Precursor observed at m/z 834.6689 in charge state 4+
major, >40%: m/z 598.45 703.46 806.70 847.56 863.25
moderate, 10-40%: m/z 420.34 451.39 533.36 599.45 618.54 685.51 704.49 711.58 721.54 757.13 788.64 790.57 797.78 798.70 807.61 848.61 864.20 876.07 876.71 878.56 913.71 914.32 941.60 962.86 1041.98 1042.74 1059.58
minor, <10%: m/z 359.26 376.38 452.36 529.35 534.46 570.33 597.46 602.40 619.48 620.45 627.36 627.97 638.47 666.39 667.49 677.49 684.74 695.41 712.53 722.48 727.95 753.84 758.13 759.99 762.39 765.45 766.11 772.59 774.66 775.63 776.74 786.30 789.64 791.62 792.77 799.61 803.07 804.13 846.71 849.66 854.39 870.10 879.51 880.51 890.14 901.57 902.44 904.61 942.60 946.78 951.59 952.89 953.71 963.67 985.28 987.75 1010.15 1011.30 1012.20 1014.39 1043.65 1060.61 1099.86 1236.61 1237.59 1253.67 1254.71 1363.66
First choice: [iTRAQ8plex]-ALENDPDC[Carbamidomethyl]RHVIPM[Oxidation]NPNTDDLFK[iTRAQ8plex] (99%)
Chemical formula: C129[13C]14H227N39[15N]2O46S2 | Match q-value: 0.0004 | Observed mass: 3334.646 Da | Order taken from the database: L2-E3, N4-D5, P6-D7, C8-H10, V11-N15, P16-N17
Peak identities:
mz,ion
376.38,b1
451.39,y1
452.36,y1 M+1
598.45,y2
599.45,y2 M+1
618.54,b3
619.48,b3 M+1
627.36,y8++
711.58,y3
712.53,y3 M+1
757.13,b10++
806.70,y11++ or b11++
847.56,b5
848.61,b5 M+1
863.25,y12++ or b12++
876.07,b20+++
913.71,b21+++
941.60,y5
942.60,y5 M+1
962.86,b22+++
1041.98,b15++
1042.74,y6
1043.65,y6 M+1
1059.58,b7
1060.61,b7 M+1
1253.67,y8
1254.71,y8 M+1

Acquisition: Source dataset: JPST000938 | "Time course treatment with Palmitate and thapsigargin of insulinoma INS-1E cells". Derived from Rattus rattus. Enzyme used for proteolysis: trypsin. Measured on LTQ Orbitrap Velos (CID). Fragments were measured at unit resolution, so match them within 0.5 m/z.